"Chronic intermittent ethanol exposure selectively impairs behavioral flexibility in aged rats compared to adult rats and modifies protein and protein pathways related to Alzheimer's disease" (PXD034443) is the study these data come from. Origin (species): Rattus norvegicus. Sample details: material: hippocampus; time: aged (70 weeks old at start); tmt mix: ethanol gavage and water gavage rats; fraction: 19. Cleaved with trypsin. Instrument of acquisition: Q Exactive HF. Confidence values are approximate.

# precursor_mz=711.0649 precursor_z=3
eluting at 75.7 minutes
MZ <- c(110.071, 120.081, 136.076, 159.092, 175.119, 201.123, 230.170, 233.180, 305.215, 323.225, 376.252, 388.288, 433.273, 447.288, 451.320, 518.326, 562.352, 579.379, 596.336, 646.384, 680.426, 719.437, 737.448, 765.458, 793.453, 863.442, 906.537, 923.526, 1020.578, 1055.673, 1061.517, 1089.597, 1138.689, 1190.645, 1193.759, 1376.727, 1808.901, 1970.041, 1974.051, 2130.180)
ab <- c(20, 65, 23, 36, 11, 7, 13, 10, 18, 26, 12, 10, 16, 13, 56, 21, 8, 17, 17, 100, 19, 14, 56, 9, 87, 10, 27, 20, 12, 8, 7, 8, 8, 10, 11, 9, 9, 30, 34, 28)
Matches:
- [TMTpro]-AAAQFLNSTWGTQK[TMTpro], 99%
Chemical formula: C84[13C]14H153N21[15N]4O27 | Calculated monoisotopic mass: 2130.1719 Da | Precursor error: +0.5 ppm | Bonds covered: 12 of 13 | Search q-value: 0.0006 | From protein: Nucleolar protein 7 (Nol7, D3ZAQ6) | Location: 268-281 | Taxon: Rattus norvegicus | Measured neutral mass: 2130.173 Da | Order not fixed by the main ion series: S8-T9
Annotated peaks:
120.081	immonium F
159.092	immonium W
305.215	cleaved tag
376.252	b1
447.288	b2
451.320	y1
518.326	b3
562.352	y2-NH3
579.379	y2
646.384	b4
680.426	y3
719.437	y4-H2O
737.448	y4
765.458	a5
793.453	b5
906.537	b6
923.526	y5
1020.578	b7
1089.597	b8-H2O
1190.645	b9-H2O
1376.727	b10-H2O